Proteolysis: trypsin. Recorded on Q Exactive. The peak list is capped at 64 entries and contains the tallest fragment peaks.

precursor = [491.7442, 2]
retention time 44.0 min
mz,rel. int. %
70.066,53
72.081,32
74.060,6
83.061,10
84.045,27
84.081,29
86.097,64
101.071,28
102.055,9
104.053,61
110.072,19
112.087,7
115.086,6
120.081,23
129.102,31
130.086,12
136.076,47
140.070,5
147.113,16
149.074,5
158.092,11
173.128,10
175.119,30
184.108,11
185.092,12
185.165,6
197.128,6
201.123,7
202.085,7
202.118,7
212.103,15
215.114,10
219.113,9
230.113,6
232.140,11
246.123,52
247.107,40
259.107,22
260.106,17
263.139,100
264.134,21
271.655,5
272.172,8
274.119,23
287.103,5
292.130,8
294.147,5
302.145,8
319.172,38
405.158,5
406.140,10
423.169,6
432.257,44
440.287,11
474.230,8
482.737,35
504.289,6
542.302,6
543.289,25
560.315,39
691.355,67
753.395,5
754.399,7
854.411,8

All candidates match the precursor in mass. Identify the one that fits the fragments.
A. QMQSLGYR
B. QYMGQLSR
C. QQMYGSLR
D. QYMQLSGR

D, i.e. QYMQLSGR. The b and y ions that match come to 3 for A, 6 for B, 3 for C and 9 for D.

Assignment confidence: 99%
Annotation:
imm(Q-NH3)	84.05
imm(L/I)	86.10
a1	101.07
imm(M)	104.05
imm(R-NH3)	112.09
imm(Y)	136.08
y1-NH3	158.09
int. LS-CO	173.13
y1	175.12
int. LS	201.12
y2-NH3	215.11
y2	232.14
int. MQ	260.11
a2	264.13
y5-H2O++	271.66
b2-H2O	274.12
b2	292.13
y3-NH3	302.15
y3	319.17
b3-H2O	405.16
b3-NH3	406.14
b3	423.17
y4	432.26
p-H2O++	482.74
y5-H2O	542.30
y5-NH3	543.29
y5	560.32
y6	691.36
y7	854.41